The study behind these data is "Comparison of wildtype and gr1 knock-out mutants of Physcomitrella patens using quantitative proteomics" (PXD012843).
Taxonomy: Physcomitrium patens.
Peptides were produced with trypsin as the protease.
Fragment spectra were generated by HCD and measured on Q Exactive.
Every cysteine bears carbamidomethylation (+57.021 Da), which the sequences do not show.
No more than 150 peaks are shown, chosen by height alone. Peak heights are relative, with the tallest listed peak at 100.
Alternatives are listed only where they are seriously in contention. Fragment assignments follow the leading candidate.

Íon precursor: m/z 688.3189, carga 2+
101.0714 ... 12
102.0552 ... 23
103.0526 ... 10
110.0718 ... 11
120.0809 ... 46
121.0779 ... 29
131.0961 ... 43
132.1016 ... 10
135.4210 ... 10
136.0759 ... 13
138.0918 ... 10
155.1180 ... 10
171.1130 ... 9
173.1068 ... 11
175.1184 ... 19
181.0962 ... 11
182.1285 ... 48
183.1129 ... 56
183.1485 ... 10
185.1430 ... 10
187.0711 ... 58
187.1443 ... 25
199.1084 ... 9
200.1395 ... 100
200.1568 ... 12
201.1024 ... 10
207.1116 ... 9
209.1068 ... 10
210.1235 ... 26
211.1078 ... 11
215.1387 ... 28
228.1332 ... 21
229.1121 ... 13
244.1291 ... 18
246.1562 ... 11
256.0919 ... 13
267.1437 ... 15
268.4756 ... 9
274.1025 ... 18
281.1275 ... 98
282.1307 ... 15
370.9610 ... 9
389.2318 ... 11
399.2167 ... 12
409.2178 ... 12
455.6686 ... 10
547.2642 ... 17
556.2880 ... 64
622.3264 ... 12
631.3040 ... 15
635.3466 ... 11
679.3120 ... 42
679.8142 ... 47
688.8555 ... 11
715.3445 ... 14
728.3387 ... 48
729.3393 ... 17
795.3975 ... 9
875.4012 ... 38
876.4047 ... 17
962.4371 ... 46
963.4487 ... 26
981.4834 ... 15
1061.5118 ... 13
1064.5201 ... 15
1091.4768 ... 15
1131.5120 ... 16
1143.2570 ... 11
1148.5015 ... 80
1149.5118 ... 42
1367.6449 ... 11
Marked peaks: 175.1184: y1 | 409.2178: y3 | 556.2880: y4 | 728.3387: y6 | 875.4012: y7 | 962.4371: y8 | 1091.4768: y9 | 1148.5015: y10 | 228.1332: b2 | 210.1235: b2-18 | 211.1078: b2-17 | 267.1437: b3-18 | 101.0714: a1 | 200.1395: a2 | 679.3120: precursor-18^2 | 187.0711: internal-GE | 256.0919: internal-GES-18 | 274.1025: internal-GES | 102.0552: E immonium | 120.0809: F immonium | 679.8142: precursor-18^2 13C | 729.3393: y6 13C | 876.4047: y7 13C | 963.4487: y8 13C | 1149.5118: y10 13C
Putative IDs:
1. QVGESFGDFSFR - very strong
Chemical formula: C62H86N16O20
Calculated monoisotopic mass: 1374.6204 Da
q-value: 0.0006
Protein: assimilatory sulfite reductase (ferredoxin) (LOC112281345, A0A2K1KLS5)
Residues: 602-613
Taxon: Physcomitrium patens
Observed mass: 1374.623 Da